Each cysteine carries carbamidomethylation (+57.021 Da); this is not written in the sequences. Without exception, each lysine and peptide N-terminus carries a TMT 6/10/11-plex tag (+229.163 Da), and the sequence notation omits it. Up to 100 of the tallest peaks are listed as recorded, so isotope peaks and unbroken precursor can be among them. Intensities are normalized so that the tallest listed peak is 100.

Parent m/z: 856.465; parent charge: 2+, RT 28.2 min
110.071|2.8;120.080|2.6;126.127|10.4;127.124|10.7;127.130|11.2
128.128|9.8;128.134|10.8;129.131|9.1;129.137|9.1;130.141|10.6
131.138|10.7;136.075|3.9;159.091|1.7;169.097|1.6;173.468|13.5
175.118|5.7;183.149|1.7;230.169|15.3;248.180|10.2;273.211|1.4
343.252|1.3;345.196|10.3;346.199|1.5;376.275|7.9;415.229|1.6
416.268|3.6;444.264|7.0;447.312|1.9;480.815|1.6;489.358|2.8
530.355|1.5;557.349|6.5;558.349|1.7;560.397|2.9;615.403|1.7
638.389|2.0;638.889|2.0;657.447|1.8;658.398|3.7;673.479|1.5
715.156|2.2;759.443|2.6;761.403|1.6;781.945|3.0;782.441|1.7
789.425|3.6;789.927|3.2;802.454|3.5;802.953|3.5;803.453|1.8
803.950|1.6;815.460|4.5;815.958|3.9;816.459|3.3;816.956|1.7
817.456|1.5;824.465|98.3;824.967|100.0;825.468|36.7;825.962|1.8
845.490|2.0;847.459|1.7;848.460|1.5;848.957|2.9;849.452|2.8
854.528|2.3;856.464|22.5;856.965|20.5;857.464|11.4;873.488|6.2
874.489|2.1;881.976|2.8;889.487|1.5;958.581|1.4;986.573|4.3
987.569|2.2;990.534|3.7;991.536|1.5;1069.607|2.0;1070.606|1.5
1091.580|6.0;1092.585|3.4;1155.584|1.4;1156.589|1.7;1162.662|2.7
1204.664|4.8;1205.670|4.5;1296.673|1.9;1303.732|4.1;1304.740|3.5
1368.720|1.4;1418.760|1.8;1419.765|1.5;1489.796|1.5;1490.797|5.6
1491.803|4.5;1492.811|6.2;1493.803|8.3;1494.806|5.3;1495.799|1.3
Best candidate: DVLTTNLM(+15.99)FSGLR
Reliability: confident, 99%
Modified residues: oxidation on M8
Source protein: Translocase of outer membrane 40 kDa subunit (CTHT_0028620, G0S7S2)
Position in protein: 53-65
Organism: Chaetomium thermophilum
Order taken from the database: M8-L12
Ion assignments:
precursor-CH4SO²⁺ isotope 824.97
precursor-CH4SO²⁺ 824.47
precursor-CH4SO²⁺ 2nd isotope 825.47
precursor²⁺ 856.46
precursor²⁺ isotope 856.97
whole tag 230.17
precursor²⁺ 2nd isotope 857.46
reporter 127.13
reporter 128.13
reporter 127.12
reporter 131.14
reporter 130.14
reporter 126.13
b_1 345.20
reporter 128.13
reporter 129.14
reporter 129.13
b_2 444.26
b_3 557.35
b_6 873.49
y_10-CH4SO 1091.58
y_1 175.12
y_11-CH4SO 1204.66
y_11-CH4SO isotope 1205.67
b_7 986.57
y_12-CH4SO 1303.73
y_9-CH4SO 990.53
b_4 658.40
a_2 416.27
y_12-CH4SO isotope 1304.74
y_10-CH4SO isotope 1092.59
b_5 759.44
imm(F) 120.08
b_7 isotope 987.57
b_6 isotope 874.49
b_8-CH4SO 1069.61
a_6 845.49
precursor-H2O²⁺ 847.46
y_10 isotope 1156.59
b_3 isotope 558.35
y_4-NH3 415.23
b_8-CH4SO isotope 1070.61
y_9-CH4SO isotope 991.54
b_1 isotope 346.20
y_8-CH4SO 889.49
y_10 1155.58
a_7 958.58

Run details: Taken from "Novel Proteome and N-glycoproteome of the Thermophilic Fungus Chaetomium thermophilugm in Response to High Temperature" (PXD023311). Species of origin: Thermochaetoides thermophila. The digest was prepared with trypsin. Instrument: Q Exactive Plus; fragmentation: HCD.